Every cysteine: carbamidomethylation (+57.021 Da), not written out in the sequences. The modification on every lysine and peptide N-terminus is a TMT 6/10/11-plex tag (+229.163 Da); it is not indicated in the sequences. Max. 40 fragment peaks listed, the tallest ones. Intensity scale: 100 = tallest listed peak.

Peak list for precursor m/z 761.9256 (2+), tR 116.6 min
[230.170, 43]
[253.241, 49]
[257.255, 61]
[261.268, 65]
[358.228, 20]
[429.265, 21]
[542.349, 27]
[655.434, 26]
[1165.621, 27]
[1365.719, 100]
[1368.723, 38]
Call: QAIIYLEGGSSR, fairly high
Modifications: only the fixed ones | Formula: C64[13C]4H112N17[15N]O21 | Monoisotopic mass: 1521.8354 Da | Error: +0.8 ppm | Explained intensity: 34% | Bond coverage: 4 of 11 | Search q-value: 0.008 | Protein's organism: Mytilus galloprovincialis | Observed mass: 1521.837 Da
What each peak is: 1165.621 y11 | 358.228 b1 +Q | 429.265 b2 +A | 542.349 b3 +I | 655.434 b4 +I | 230.170 tag ion

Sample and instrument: Organism(s): Mytilus galloprovincialis. Conditions of this sample: run type: fraction series; material: gills; mixed conditions: control, solvent control (acetone) and TDCPP 10 µg/L at 7 and 28 days; extract: high pH reversed-phase peptide fraction; fraction: fraction 4. Peptides were produced with trypsin as the protease. The experiment used LTQ Orbitrap Elite as its mass spectrometer.